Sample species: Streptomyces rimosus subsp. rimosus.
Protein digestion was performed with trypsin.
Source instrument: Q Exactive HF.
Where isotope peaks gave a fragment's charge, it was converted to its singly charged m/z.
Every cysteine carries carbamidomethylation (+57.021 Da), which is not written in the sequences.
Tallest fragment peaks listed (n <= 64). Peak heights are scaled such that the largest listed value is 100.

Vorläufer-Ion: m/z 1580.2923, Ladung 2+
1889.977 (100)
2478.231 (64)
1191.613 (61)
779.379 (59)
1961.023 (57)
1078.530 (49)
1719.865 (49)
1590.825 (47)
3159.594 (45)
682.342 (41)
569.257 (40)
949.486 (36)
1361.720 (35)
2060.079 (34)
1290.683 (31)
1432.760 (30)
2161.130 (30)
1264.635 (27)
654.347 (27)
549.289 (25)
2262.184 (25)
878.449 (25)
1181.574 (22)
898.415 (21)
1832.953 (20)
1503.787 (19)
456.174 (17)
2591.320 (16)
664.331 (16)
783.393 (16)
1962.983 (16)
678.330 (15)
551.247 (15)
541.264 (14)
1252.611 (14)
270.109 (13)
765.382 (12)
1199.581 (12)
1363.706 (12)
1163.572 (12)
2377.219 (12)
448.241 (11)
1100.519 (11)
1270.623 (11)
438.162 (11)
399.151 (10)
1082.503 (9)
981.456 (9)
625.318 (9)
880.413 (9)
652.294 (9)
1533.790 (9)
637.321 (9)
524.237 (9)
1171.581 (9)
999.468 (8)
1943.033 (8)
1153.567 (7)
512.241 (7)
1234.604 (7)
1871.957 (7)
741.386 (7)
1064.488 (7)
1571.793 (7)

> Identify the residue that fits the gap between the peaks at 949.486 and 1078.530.
A gap of 129.044 fits glutamate (E), residue mass 129.043.

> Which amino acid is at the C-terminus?
K, that is, lysine.

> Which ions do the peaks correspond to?
* 448.241 = y4
* 549.289 = y5
* 678.330 = y6
* 779.379 = y7
* 878.449 = y8
* 949.486 = y9
* 1078.530 = y10
* 1191.613 = y11
* 1290.683 = y12
* 1361.720 = y13
* 1432.760 = y14
* 1503.787 = y15
* 1590.825 = y16
* 1719.865 = y17
* 1832.953 = y18
* 1889.977 = y19
* 1961.023 = y20
* 2060.079 = y21
* 2161.130 = y22
* 2262.184 = y23
* 2377.219 = y24
* 2478.231 = y25
* 2591.320 = y26
* 270.109 = b3
* 456.174 = b5
* 569.257 = b6
* 682.342 = b7
* 783.393 = b8
* 898.415 = b9
* 999.468 = b10
* 1100.519 = b11
* 1199.581 = b12
* 1270.623 = b13
* 1871.957 = y19-H2O
* 438.162 = b5-H2O
* 551.247 = b6-H2O
* 664.331 = b7-H2O
* 765.382 = b8-H2O
* 880.413 = b9-H2O
* 981.456 = b10-H2O
* 1082.503 = b11-H2O
* 1181.574 = b12-H2O
* 1252.611 = b13-H2O
* 541.264 = a6
* 654.347 = a7
* 1171.581 = a12
* 1571.793 = prec-NH3^2
* 3159.594 = prec
* 399.151 = int(PDGE)
* 625.318 = int(PDGELI)

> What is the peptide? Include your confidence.
GPDGELITDTTVAGLESAAAVIEAVTETTEAK (confidence 99%)

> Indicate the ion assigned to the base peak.
Assignment for m/z 1889.977: y19, i.e. the last 19 residues (GLESAAAVIEAVTETTEAK), charge 1+.